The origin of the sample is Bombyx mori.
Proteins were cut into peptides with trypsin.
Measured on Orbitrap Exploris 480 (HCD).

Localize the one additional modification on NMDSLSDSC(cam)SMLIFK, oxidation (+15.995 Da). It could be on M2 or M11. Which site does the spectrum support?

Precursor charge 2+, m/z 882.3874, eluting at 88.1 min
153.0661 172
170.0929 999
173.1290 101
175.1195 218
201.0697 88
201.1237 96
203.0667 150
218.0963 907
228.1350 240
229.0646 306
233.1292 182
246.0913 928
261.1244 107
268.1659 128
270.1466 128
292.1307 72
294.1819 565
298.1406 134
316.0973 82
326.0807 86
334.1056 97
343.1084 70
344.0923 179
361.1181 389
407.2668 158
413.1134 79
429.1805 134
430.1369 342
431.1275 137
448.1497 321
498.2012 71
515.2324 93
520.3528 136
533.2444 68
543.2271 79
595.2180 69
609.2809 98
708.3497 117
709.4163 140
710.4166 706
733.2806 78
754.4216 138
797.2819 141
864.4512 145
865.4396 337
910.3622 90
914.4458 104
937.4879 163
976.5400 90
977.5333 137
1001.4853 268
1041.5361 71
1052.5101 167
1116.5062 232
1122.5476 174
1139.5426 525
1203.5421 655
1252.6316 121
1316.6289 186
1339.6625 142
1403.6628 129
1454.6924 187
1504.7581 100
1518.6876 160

The position is M11, as in NMDSLSDSC(cam)SM(ox)LIFK. b2 at 246.0913, b3 at 361.1181 and y10 at 1203.5421: consistent with M11, not with M2.

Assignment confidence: high
Labelled peaks:
| m/z | ion |
|---|---|
| 246.09 | b2 |
| 218.10 | a2 |
| 1203.54 | y10 |
| 294.18 | y2 |
| 1139.54 | y10-CH4SO |
| 361.12 | b3 |
| 430.14 | b4-H2O |
| 448.15 | b4 |
| 229.06 | b2-NH3 |
| 1001.49 | y8 |
| 1116.51 | y9 |
| 1454.69 | y13-CH4SO |
| 1316.63 | y11 |
| 344.09 | b3-NH3 |
| 1052.51 | y9-CH4SO |
| 937.49 | y8-CH4SO |
| 1518.69 | y13 |
| 407.27 | y3 |
| 203.07 | int DS |
| 1339.66 | y12-CH4SO |
| 754.42 | y6 |
| 431.13 | b4-NH3 |
| 520.35 | y4 |
| 1403.66 | y12 |
| 1252.63 | y11-CH4SO |
| 914.45 | y7 |
| 173.13 | int SL-CO |
| 334.11 | int MDS |
| 201.12 | int SL |
| 316.10 | int MDS-H2O |
| 543.23 | b5-H2O |
| 343.11 | b3-H2O |